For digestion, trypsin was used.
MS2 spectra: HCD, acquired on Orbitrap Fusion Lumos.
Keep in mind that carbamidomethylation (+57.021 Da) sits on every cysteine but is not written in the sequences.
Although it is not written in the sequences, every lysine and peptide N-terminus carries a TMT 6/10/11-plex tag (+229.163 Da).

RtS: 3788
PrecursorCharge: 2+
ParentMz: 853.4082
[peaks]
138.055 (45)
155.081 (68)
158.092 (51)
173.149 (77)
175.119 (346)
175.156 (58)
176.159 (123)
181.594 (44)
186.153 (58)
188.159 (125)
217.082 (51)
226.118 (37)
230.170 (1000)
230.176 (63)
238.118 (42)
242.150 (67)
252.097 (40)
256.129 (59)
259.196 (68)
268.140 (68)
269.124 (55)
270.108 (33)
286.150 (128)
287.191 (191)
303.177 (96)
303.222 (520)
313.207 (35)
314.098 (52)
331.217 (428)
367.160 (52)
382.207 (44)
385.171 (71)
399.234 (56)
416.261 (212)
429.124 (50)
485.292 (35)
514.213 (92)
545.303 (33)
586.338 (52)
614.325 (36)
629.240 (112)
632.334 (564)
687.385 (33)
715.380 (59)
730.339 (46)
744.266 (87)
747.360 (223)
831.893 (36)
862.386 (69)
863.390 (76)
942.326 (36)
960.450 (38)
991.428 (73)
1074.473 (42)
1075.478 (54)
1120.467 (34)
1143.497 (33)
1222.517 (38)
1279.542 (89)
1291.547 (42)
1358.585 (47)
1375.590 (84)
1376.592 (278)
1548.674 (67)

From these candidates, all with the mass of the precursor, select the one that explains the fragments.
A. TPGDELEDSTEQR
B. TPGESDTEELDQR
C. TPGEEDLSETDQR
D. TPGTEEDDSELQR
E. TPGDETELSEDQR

The peptide is TPGTEEDDSELQR (D).

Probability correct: 0.99
Matched peaks:
int. PG 155.081
y1-NH3+ 158.092
y1+ 175.119
int. SE 217.082
intact tag 230.170
int. PGT-H2O 238.118
int. LQ 242.150
int. PGT 256.129
y2-NH3+ 286.150
y2+ 303.177
a1+ 303.222
b1+ 331.217
int. PGTE 385.171
y3-NH3+ 399.234
y3+ 416.261
b3+ 485.292
int. PGTEE 514.213
y4+ 545.303
b4+ 586.338
y5-H2O+ 614.325
int. PGTEED 629.240
y5+ 632.334
a5+ 687.385
b5+ 715.380
y6-NH3+ 730.339
y6+ 747.360
y7+ 862.386
y7+ 13C 863.390
y8+ 991.428
b8+ 1074.473
b8+ 13C 1075.478
y9+ 1120.467
b9-H2O+ 1143.497
y12+ 1375.590